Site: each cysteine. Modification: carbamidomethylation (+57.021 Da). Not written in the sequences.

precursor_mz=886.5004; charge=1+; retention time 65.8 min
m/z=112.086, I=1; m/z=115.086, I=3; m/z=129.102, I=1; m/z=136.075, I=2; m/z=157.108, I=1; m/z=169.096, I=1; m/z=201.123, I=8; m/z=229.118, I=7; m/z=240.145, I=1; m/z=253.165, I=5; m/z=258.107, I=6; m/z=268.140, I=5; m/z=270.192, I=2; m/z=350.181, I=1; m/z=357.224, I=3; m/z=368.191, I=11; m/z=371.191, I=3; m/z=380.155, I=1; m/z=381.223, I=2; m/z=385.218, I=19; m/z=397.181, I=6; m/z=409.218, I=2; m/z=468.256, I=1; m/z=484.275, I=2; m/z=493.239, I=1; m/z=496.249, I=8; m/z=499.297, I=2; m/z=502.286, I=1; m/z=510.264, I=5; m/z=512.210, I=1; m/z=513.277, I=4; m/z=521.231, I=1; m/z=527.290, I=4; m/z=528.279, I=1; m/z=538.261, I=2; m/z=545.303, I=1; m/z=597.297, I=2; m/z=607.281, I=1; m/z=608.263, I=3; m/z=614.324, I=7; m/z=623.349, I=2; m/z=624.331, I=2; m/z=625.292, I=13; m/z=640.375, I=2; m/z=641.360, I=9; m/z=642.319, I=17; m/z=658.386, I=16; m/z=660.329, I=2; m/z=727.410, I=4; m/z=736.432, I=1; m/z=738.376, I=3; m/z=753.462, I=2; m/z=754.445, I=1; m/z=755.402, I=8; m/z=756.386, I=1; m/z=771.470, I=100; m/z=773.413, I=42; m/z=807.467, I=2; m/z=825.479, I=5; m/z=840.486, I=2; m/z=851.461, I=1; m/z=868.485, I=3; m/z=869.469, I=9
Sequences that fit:
1. DLRQELL (leaning)
2. LDRQELL (doubtful)
More than one peptide fits the precursor and some of the fragments.
Peak annotations under the best match:
y4 502.286
y5 658.386
y6 771.470
b2 229.118
b3 385.218
b4 513.277
b5 642.319
b6 755.402
y4-H2O 484.275
y5-H2O 640.375
y5-NH3 641.360
y6-H2O 753.462
y6-NH3 754.445
b4-NH3 496.249
b5-NH3 625.292
b6-NH3 738.376
a2 201.123
a3 357.224
a5 614.324
a6 727.410
prec-H2O 868.485
prec-NH3 869.469
int(QE) 258.107
int(LR) 270.192
int(QEL) 371.191
int(LRQE) 527.290
immonium R-NH3 112.086

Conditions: The study looks for mycobacterial peptides presented by HLA molecules on THP-1 macrophages infected with BCG, to find new tuberculosis vaccine antigens. HLA class I (W6/32) peptides were eluted from infected cells under several conditions (live or heat-killed BCG, with or without IFN-gamma plus anti-IL10, harvested at 1 or 7 days). Each sample was split into two HPLC fraction pools. Conditions of this sample: organism: Homo sapiens infected with Mycobacterium bovis BCG; strain: THP-1; material: macrophage-like cells (PMA-differentiated); treatment: infection with BCG-GFP; extract: HLA class I-bound peptides (W6/32 immunoprecipitation); fraction: pooled odd HPLC fractions. Measurement was carried out with no protease digestion. Run on Orbitrap Fusion Lumos.